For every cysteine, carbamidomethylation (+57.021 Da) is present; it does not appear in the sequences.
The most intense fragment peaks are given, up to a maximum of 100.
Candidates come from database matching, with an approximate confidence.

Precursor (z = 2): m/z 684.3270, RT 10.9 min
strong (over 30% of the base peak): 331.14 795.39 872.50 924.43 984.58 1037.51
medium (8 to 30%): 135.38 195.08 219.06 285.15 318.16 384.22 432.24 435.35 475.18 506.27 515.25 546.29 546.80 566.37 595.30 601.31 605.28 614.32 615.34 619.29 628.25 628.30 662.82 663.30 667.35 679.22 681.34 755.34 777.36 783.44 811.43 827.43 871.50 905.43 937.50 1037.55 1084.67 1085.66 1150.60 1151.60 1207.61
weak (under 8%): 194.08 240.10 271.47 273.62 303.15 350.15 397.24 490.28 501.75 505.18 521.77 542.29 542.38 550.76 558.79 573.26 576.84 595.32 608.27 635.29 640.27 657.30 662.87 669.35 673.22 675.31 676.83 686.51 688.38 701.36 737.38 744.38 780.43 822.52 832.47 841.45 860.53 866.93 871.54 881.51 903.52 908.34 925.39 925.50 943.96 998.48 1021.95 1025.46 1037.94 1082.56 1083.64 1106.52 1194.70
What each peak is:
ion	m/z
y9	1037.51
y8	924.43
y7	795.39
b3	331.14
y11	1207.61
y7-H2O	777.36
y5	595.30
y10	1150.60
b7-H2O	755.34
y4	432.24
b10	1106.52
b5	573.26
a3	303.15
Top candidate: CGLIEEAYGLDK (99%)
Modified residues: only the fixed ones; Formula: C59H94N14O21S; Calculated mass: 1366.6439 Da; Matched intensity: 31%; Cleavages seen: 8 of 11; Protein match: Importin subunit alpha-7 (Kpna6, O35345); Neutral mass: 1366.639 Da; Cleavage: one end was not made by the enzyme

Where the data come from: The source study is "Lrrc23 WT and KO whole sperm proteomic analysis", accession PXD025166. This sample is of Mus musculus origin. Conditions of this sample: material: sperm; genotype: wild type; extract: urea lysate, trypsin digest. Peptides were generated by digestion with trypsin. The data come from timsTOF Pro.